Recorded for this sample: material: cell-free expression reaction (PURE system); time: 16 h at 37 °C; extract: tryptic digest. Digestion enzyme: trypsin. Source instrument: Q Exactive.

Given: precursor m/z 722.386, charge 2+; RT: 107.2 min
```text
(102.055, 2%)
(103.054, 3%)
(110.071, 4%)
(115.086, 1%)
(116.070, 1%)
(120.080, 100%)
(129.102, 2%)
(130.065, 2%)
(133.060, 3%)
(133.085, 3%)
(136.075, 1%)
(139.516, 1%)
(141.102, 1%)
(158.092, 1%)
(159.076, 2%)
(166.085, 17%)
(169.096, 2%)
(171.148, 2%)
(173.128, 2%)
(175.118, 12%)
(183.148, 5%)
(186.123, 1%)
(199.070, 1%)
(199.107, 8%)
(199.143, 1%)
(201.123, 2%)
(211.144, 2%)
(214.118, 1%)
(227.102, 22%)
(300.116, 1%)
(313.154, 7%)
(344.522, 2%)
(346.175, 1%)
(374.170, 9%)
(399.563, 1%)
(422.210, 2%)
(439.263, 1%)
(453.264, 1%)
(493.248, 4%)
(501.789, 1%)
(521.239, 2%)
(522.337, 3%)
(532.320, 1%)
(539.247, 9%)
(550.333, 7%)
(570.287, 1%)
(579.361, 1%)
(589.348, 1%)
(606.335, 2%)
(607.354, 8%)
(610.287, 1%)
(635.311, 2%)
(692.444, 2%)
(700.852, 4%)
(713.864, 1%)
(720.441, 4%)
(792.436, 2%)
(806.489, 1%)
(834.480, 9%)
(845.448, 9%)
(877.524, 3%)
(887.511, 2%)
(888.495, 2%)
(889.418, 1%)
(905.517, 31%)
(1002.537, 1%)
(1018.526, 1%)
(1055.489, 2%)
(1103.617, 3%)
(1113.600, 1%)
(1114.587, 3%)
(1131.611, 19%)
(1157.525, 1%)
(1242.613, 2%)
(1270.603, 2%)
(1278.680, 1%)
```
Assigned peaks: 102.055 [imm E], 110.071 [imm H], 120.080 [imm F], 141.102 [AP-CO internal], 166.085 [y1], 169.096 [AP internal], 173.128 [a2], 199.107 [PE-CO internal], 201.123 [b2], 227.102 [PE internal], 313.154 [y2], 374.170 [PEF internal], 422.210 [HGIN internal], 453.264 [b9²⁺], 501.789 [b10²⁺], 521.239 [y4-H2O], 522.337 [a5], 532.320 [b5-H2O], 539.247 [y4], 550.333 [b5], 579.361 [a6], 589.348 [b6-H2O], 607.354 [b6], 610.287 [y5], 692.444 [a7], 713.864 [p-NH3²⁺], 720.441 [b7], 806.489 [a8], 834.480 [b8], 877.524 [a9], 887.511 [b9-H2O], 888.495 [b9-NH3], 905.517 [b9], 1103.617 [a11], 1113.600 [b11-H2O], 1114.587 [b11-NH3], 1131.611 [b11], 1278.680 [b12]
Sequence: LSVLHGINAPEFF (secure)
Modifications: none
Formula: C69H102N16O18
Calculated mass: 1442.7558 Da
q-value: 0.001
Neutral mass: 1442.757 Da